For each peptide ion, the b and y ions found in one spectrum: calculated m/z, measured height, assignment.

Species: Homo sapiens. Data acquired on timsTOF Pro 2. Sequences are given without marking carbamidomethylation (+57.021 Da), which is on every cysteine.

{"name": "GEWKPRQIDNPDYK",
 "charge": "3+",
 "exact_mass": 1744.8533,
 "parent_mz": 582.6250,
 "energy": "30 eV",
 "x": [261.632, 310.176, 373.151, 377.703, 441.733, 498.275, 522.256, 555.788, 574.788, 612.810, 623.315, 636.299, 687.362, 718.849, 751.326, 780.402, 800.381, 864.410, 882.458, 992.468, 995.542, 1110.569, 1224.612, 1245.622],
 "h": [34, 100, 42, 36, 22, 50, 22, 26, 39, 72, 70, 28, 55, 80, 23, 79, 44, 16, 9, 15, 10, 15, 7, 2],
 "ion": ["y4^2+", "y2", "b3", "b6^2+", "b7^2+", "b8^2+", "y4", "b9^2+", "y9^2+", "b10^2+", "y10^2+", "y5", "y11^2+", "b12^2+", "y6", "y12^2+", "b13^2+", "y7", "b7", "y8", "b8", "b9", "b10", "y10"]}

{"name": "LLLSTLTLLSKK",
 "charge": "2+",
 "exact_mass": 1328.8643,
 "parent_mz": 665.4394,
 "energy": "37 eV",
 "x": [275.208, 340.259, 362.240, 475.324, 528.339, 588.408, 689.456, 742.471, 802.540, 903.587, 968.639, 990.619, 1103.703, 1216.787],
 "h": [64, 87, 70, 59, 49, 46, 19, 63, 39, 49, 35, 100, 50, 79],
 "ion": ["y2", "b3", "y3", "y4", "b5", "y5", "y6", "b7", "y7", "y8", "b9", "y9", "y10", "y11"]}

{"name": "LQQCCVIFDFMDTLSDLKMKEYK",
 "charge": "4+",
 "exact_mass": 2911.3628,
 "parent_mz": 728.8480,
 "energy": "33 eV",
 "x": [310.176, 439.219, 530.239, 678.366, 690.270, 735.879, 789.338, 801.399, 874.934, 902.422, 932.447, 939.533, 1005.981, 1062.523, 1141.592, 1164.518, 1311.586],
 "h": [80, 59, 48, 58, 41, 44, 66, 100, 73, 31, 94, 22, 77, 58, 52, 12, 24],
 "ion": ["y2", "y3", "b4", "y11^2+", "b5", "y12^2+", "b6", "y13^2+", "y14^2+", "b7", "y15^2+", "y7", "y16^2+", "y17^2+", "y9", "b9", "b10"]}

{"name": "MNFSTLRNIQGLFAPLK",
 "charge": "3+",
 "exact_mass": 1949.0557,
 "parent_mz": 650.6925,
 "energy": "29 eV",
 "x": [246.091, 344.723, 357.250, 393.159, 480.191, 482.737, 493.805, 539.279, 575.355, 603.308, 628.877, 631.819, 685.419, 688.361, 688.439, 735.943, 745.461, 761.895, 779.459, 850.424, 852.993, 873.519, 910.015, 964.467, 986.603, 1077.551, 1256.747, 1262.631],
 "h": [42, 41, 21, 38, 35, 40, 29, 47, 42, 34, 52, 43, 49, 60, 29, 62, 48, 44, 57, 40, 100, 17, 73, 26, 24, 30, 23, 27],
 "ion": ["b2", "y6^2+", "y3", "b3", "b4", "b8^2+", "y9^2+", "b9^2+", "y5", "b10^2+", "y11^2+", "b11^2+", "y12^2+", "b12^2+", "y6", "y13^2+", "y7", "b13^2+", "y14^2+", "b7", "y15^2+", "y8", "y16^2+", "b8", "y9", "b9", "y11", "b11"]}

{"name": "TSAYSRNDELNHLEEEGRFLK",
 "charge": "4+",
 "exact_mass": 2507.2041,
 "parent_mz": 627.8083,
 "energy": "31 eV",
 "x": [260.124, 310.698, 448.199, 504.261, 560.803, 620.388, 629.333, 666.321, 686.354, 742.896, 749.430, 751.355, 807.418, 878.473, 895.390, 921.953, 1007.516, 1024.433, 1120.600, 1125.015, 1137.517, 1251.560],
 "h": [9, 24, 30, 24, 22, 19, 100, 9, 26, 21, 19, 13, 15, 17, 8, 23, 24, 11, 10, 16, 9, 13],
 "ion": ["b3", "y5^2+", "b8^2+", "y8^2+", "y9^2+", "y5", "y10^2+", "b6", "y11^2+", "y12^2+", "y6", "b13^2+", "y13^2+", "y7", "b8", "y15^2+", "y8", "b9", "y9", "b19^2+", "b10", "b11"]}

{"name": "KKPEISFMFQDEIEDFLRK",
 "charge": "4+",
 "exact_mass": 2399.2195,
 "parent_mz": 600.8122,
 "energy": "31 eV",
 "x": [282.187, 303.214, 416.298, 460.764, 481.262, 483.293, 525.285, 563.366, 582.798, 596.377, 646.828, 676.339, 678.393, 683.409, 720.362, 785.882, 807.436, 830.477, 859.416, 902.932, 920.520, 959.474, 961.518, 1049.563, 1108.586, 1164.589, 1292.648, 1439.717],
 "h": [52, 33, 25, 40, 46, 33, 55, 50, 58, 29, 52, 35, 51, 25, 45, 100, 30, 34, 36, 31, 41, 41, 37, 21, 28, 35, 15, 16],
 "ion": ["y4^2+", "y2", "y3", "y7^2+", "b8^2+", "b4", "y8^2+", "y4", "y9^2+", "b5", "y10^2+", "b11^2+", "y5", "b6", "y11^2+", "y12^2+", "y6", "b7", "y13^2+", "y14^2+", "y7", "y15^2+", "b8", "y8", "b9", "y9", "y10", "y11"]}

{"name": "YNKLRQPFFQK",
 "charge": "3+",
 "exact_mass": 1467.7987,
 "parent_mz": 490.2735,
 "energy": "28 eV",
 "x": [275.171, 278.114, 333.684, 338.200, 402.230, 406.208, 422.240, 450.756, 475.764, 519.293, 524.290, 532.306, 569.308, 596.353, 597.825, 653.375, 661.854, 666.361, 675.394, 794.420, 803.452, 900.505, 950.521, 1047.573, 1063.605, 1191.700, 1194.642],
 "h": [12, 32, 13, 10, 18, 10, 28, 20, 32, 15, 21, 11, 28, 100, 29, 22, 15, 38, 17, 7, 26, 5, 6, 9, 7, 5, 14],
 "ion": ["y2", "b2", "y5^2+", "b5^2+", "b6^2+", "b3", "y3", "b7^2+", "y7^2+", "b4", "b8^2+", "y8^2+", "y4", "y9^2+", "b9^2+", "y10^2+", "b10^2+", "y5", "b5", "y6", "b6", "b7", "y7", "b8", "y8", "y9", "b9"]}

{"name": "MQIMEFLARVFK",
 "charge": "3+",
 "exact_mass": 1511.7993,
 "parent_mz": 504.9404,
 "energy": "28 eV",
 "x": [260.106, 393.250, 440.774, 505.295, 549.351, 570.815, 620.388, 627.357, 633.273, 691.387, 733.472, 880.540, 1009.583, 1140.623],
 "h": [74, 57, 34, 43, 37, 100, 66, 43, 32, 56, 32, 15, 37, 28],
 "ion": ["b2", "y3", "y7^2+", "y8^2+", "y4", "y9^2+", "y5", "y10^2+", "b5", "y11^2+", "y6", "y7", "y8", "y9"]}

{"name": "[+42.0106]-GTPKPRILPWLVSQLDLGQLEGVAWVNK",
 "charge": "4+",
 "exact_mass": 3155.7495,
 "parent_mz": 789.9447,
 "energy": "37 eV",
 "x": [546.303, 572.311, 617.341, 744.440, 773.430, 792.473, 902.473, 905.557, 922.525, 985.041, 1015.557, 1071.607, 1400.841],
 "h": [22, 67, 75, 100, 49, 27, 75, 91, 61, 77, 70, 70, 52],
 "ion": ["y4", "y10^2+", "y5", "b13^2+", "y7", "b7", "y8", "b8", "b16^2+", "y18^2+", "y9", "b19^2+", "b12"]}

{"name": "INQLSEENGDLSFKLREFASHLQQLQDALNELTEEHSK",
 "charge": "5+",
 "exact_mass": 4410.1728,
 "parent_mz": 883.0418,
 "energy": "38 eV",
 "x": [356.193, 371.204, 469.277, 486.735, 500.246, 543.757, 556.309, 600.299, 629.289, 693.331, 730.337, 843.421, 877.931, 941.961, 972.463, 987.500, 1086.506, 1096.553, 1100.485, 1199.590, 1270.627, 1329.170, 1385.654],
 "h": [100, 53, 47, 73, 26, 56, 18, 69, 28, 40, 70, 20, 27, 33, 34, 54, 29, 36, 38, 39, 39, 5, 9],
 "ion": ["b3", "y3", "b4", "y8^2+", "y4", "y9^2+", "b5", "y10^2+", "y5", "y12^2+", "y6", "y7", "y15^2+", "y16^2+", "y8", "b17^2+", "y9", "b19^2+", "b10", "y10", "y11", "b23^2+", "y12"]}